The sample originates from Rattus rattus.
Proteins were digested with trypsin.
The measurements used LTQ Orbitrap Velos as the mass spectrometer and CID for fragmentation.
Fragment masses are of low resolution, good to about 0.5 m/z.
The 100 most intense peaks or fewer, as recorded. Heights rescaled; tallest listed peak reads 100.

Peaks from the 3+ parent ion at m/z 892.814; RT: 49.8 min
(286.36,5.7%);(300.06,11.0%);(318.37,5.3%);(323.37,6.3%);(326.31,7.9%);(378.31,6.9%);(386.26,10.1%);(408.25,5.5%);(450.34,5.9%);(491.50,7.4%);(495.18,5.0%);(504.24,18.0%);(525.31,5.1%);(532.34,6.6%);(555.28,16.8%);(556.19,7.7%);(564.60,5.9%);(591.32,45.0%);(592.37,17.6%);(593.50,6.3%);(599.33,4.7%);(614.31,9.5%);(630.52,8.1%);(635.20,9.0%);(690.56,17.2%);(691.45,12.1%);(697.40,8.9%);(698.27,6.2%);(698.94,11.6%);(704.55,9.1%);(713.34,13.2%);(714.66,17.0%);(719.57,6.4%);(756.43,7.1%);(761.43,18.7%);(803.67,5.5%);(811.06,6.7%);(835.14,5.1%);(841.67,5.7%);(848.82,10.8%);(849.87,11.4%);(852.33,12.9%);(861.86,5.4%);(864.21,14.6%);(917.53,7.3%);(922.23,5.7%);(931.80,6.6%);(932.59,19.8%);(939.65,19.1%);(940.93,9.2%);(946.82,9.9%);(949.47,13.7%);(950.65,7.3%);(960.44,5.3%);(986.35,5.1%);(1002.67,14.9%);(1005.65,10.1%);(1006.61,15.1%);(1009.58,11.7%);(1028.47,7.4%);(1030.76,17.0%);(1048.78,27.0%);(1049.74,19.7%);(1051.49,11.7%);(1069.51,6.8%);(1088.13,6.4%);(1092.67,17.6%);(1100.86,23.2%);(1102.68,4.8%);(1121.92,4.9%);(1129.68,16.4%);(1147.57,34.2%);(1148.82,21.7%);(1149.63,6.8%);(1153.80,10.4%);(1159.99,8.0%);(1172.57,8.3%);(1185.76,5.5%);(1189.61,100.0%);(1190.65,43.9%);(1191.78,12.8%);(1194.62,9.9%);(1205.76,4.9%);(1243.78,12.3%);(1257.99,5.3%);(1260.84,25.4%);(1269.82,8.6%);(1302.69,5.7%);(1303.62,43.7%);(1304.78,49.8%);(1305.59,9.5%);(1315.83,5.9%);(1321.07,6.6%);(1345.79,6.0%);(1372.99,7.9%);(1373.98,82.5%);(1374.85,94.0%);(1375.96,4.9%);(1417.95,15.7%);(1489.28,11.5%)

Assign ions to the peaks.
y(4) (504.24); y(5) (591.32); y(6) (690.56); y(7) (761.43); y(9) (1005.65); y(10) (1092.67); y(11) (1189.61); y(12) (1303.62); b(4) (719.57); b(6) (949.47); b(7) (1048.78); b(8) (1147.57); b(9) (1260.84); b(10) (1373.98); y(3)-NH3 (386.26); b(8)-H2O (1129.68); y(5) 13C (592.37); b(6) 13C (950.65); b(7) 13C (1049.74); y(11) 13C (1190.65)

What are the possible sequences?
[+304.2054]-SDVLETVVLINPSDEAVSTEVR
Confidence in the match: confident

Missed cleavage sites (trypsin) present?
Zero.

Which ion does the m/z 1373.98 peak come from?
The ion at m/z 1373.98 is b(10), corresponding to the first 10 residues (SDVLETVVLI), charge 1+.

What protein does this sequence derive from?
Microtubule-associated protein 1B (Map1b, P15205, Rattus norvegicus), residues 104 to 125.

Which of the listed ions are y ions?
y4, y5, y6, y7, y9, y10, y11 and y12.